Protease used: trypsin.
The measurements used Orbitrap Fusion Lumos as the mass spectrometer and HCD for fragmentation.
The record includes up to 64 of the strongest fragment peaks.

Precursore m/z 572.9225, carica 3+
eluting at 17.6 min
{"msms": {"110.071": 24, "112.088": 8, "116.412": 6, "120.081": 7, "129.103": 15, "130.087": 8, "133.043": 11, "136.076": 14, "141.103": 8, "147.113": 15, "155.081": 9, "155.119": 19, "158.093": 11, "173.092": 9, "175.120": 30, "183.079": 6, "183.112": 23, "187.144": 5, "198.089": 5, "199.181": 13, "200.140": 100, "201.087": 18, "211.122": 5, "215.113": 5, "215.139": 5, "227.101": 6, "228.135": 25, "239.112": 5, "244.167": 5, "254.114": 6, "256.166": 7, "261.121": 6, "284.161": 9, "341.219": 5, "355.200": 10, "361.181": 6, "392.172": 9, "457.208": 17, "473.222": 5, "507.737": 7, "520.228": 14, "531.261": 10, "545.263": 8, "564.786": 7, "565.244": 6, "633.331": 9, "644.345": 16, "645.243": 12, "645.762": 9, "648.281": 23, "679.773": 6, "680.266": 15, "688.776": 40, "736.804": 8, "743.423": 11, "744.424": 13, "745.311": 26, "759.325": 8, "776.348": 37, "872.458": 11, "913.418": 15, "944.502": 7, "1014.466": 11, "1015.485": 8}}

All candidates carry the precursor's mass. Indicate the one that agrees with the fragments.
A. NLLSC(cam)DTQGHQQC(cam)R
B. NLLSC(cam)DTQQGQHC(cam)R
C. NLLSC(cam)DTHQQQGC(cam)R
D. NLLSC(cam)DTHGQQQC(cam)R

The answer is NLLSC(cam)DTHQQQGC(cam)R, option C.

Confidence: 0.99
Interpreted peaks: {"200.140": "a2", "688.776": "y11^2", "776.348": "y6", "175.120": "y1", "745.311": "y12^2", "228.135": "b2", "110.071": "imm. H", "648.281": "y5", "457.208": "y7^2", "913.418": "y7", "680.266": "y11-NH3^2", "520.228": "y4", "1014.466": "y8", "133.043": "imm. C(cam)", "158.093": "y1-NH3", "392.172": "y3", "736.804": "y12-NH3^2", "112.088": "imm. R-NH3", "759.325": "y6-NH3", "507.737": "y8^2", "565.244": "y9^2", "679.773": "y11-H2O^2", "239.112": "internal TH", "341.219": "b3"}